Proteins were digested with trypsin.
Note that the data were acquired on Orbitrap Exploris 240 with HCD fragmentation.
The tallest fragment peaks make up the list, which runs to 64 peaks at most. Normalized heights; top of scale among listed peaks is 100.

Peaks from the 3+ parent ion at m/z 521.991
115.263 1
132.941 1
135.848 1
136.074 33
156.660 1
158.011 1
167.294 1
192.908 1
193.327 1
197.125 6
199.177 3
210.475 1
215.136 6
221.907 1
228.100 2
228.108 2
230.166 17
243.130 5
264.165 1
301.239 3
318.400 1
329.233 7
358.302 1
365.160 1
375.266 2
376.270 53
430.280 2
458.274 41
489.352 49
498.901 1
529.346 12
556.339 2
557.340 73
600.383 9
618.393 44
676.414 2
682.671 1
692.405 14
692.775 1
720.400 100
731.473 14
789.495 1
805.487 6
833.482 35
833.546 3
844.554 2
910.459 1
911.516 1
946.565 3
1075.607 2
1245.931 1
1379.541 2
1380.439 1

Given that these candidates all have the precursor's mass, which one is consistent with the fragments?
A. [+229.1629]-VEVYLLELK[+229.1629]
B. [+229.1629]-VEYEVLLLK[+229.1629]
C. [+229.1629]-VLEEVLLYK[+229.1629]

Answer: A ([+229.1629]-VEVYLLELK[+229.1629]).

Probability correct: 99%
Assignments:
| m/z | ion |
|---|---|
| 136.07 | immonium Y |
| 215.14 | internal LE-CO |
| 230.17 | tag ion |
| 243.13 | internal LE |
| 301.24 | a1 |
| 329.23 | b1 |
| 376.27 | y1 |
| 430.28 | a2 |
| 458.27 | b2 |
| 489.35 | y2 |
| 529.35 | a3 |
| 557.34 | b3 |
| 600.38 | y3-H2O |
| 618.39 | y3 |
| 692.41 | a4 |
| 720.40 | b4 |
| 731.47 | y4 |
| 805.49 | a5 |
| 833.48 | b5 |
| 844.55 | y5 |
| 946.57 | b6 |
| 1075.61 | b7 |